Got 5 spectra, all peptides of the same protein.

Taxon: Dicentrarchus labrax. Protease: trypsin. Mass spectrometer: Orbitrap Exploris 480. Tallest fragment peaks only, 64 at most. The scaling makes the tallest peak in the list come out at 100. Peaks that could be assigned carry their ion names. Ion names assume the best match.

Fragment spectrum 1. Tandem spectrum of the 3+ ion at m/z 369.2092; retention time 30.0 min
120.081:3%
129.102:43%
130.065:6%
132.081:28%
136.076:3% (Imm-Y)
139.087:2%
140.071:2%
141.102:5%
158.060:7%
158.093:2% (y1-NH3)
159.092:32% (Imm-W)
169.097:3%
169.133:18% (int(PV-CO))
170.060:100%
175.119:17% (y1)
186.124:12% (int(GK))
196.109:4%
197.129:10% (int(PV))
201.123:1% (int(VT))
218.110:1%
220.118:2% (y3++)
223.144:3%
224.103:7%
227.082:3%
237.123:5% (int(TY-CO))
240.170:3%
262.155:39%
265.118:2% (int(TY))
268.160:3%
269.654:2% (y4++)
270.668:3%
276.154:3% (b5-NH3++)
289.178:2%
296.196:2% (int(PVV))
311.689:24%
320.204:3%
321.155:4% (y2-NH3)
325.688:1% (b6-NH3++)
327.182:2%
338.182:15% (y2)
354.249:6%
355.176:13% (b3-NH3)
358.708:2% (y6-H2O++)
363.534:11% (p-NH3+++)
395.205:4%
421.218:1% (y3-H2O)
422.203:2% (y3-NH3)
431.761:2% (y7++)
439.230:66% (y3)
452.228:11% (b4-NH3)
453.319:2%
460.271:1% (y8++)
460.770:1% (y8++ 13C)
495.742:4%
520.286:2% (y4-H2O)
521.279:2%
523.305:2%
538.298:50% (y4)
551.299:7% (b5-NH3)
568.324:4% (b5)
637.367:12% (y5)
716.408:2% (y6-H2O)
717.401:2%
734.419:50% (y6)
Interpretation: WGKPVVTYR
Conf.: 99%

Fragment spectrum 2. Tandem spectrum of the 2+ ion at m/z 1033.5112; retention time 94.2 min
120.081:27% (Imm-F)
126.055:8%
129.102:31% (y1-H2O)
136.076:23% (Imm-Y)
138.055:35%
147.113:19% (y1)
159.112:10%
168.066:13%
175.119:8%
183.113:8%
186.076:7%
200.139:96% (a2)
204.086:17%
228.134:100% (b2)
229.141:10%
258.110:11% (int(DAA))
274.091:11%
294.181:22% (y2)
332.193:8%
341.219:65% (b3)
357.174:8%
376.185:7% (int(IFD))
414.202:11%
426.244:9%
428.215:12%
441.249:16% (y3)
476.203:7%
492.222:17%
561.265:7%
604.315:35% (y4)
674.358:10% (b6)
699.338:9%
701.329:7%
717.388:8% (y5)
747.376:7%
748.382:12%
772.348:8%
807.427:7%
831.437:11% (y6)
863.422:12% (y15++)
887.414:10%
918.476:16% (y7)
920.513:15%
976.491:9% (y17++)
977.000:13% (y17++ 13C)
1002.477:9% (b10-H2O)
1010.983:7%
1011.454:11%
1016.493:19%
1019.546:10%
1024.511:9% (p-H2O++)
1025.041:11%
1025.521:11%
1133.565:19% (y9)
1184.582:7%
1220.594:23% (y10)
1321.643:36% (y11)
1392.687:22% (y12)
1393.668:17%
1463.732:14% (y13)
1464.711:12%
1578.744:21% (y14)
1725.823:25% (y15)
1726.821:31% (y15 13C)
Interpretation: NLIFDAATSSQSNIYFFK
Conf.: 99%

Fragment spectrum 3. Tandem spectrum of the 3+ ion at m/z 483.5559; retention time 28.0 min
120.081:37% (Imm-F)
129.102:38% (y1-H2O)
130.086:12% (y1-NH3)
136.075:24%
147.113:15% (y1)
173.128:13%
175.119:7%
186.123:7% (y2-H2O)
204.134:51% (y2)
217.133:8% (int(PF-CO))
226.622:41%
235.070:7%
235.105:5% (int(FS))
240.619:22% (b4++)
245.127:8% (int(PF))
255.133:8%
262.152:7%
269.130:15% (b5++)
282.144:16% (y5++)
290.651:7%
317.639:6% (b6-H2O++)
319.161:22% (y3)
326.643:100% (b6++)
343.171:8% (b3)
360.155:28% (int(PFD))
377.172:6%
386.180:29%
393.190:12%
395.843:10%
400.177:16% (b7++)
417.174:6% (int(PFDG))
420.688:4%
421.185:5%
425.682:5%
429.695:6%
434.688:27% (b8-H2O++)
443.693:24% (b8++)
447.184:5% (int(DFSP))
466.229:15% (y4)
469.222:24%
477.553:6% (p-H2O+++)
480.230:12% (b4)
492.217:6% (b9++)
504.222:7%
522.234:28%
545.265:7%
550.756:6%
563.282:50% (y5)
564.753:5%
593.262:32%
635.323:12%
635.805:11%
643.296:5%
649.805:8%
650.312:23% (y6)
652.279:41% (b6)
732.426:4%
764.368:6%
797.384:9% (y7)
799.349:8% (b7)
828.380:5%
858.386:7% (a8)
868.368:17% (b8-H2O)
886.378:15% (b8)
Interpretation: ARDHGDFSPFDGK
Conf.: 99%

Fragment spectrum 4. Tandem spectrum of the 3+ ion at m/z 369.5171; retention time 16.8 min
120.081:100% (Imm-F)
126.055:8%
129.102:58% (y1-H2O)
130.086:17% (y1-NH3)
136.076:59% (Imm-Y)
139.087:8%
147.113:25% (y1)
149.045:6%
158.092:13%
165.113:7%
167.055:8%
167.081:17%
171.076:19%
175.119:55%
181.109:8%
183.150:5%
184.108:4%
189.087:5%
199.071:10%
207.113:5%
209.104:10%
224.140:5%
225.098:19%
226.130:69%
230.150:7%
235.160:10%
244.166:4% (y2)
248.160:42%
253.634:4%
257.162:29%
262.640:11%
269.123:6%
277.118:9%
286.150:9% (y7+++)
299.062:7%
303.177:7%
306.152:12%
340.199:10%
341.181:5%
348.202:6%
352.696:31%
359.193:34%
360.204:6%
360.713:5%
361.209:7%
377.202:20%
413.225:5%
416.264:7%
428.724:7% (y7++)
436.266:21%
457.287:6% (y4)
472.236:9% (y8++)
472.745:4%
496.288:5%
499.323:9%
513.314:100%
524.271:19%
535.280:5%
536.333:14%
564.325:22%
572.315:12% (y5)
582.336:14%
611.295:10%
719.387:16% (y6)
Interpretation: YSHFDGRPK
Conf.: 98%

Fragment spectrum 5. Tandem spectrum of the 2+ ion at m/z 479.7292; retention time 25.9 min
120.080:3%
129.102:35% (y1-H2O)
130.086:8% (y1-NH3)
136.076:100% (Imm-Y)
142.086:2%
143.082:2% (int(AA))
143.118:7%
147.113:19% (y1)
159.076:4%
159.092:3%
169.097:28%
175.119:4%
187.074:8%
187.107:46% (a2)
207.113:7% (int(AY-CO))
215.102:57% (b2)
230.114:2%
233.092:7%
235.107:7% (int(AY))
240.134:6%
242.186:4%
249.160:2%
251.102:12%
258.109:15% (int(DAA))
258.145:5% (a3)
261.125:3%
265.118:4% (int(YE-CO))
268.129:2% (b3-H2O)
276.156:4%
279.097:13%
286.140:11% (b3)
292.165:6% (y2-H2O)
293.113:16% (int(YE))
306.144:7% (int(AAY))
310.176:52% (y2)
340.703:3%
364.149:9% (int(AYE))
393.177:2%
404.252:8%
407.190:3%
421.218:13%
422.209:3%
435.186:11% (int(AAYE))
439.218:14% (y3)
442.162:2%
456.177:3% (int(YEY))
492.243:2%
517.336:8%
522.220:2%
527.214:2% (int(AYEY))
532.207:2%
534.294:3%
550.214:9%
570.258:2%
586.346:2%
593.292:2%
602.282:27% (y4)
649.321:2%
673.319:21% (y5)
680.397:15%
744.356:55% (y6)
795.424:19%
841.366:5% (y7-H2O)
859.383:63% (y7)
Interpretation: VDAAYEYK
Conf.: 99%

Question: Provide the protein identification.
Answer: Matrix metallopeptidase 30 (mmp30, A0A8C4EDA1).

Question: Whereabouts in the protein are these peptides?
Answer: YSHFDGRPK (102-110), WGKPVVTYR (111-119), ARDHGDFSPFDGK (167-179), NLIFDAATSSQSNIYFFK (309-326), VDAAYEYK (355-362).

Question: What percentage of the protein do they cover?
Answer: 12% (57 of 490 residues).